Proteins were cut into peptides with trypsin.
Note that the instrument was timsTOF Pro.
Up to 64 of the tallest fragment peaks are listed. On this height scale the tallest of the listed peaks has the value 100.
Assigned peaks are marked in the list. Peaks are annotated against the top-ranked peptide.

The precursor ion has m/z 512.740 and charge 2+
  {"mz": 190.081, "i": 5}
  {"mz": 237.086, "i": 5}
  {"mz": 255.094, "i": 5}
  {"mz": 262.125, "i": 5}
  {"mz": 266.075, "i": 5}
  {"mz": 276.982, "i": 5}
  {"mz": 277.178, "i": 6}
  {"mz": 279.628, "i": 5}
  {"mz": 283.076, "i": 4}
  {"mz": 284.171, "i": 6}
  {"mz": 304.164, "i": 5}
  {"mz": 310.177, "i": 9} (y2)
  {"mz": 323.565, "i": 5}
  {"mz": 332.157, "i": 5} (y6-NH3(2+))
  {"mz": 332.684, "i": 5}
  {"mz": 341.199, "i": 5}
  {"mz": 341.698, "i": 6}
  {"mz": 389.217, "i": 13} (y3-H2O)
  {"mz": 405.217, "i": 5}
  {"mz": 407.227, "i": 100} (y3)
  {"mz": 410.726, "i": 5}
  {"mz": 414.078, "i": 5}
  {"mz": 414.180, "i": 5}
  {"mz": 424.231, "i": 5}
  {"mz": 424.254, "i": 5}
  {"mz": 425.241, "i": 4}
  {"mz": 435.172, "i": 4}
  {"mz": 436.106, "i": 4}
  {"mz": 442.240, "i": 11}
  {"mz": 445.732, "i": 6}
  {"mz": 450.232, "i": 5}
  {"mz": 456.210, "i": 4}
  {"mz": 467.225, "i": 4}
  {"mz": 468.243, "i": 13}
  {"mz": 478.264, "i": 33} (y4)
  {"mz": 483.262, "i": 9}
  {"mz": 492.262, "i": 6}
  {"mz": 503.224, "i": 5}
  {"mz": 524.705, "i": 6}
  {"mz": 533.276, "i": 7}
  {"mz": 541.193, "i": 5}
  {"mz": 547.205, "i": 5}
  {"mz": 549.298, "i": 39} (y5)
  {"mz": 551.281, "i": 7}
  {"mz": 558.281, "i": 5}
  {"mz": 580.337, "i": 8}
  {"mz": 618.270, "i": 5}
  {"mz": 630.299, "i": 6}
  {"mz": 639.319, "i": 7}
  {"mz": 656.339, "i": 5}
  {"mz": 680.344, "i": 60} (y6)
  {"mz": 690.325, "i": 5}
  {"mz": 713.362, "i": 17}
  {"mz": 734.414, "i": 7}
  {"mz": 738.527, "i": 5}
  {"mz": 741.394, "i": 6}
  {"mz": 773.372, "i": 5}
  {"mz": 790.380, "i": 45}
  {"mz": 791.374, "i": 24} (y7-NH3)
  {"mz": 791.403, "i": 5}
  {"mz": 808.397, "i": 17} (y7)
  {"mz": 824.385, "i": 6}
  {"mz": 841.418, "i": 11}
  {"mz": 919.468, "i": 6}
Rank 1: DTQMAAPYK
Confidence in the match: 0.99
Modifications: none | Theoretical neutral mass: 1023.4695 Da | Share of listed intensity explained: 45% | Bonds covered: 6 of 8 | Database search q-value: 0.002 | Measured neutral mass: 1023.465 Da | Residues the ladder does not order: D1-T2, Y8-K9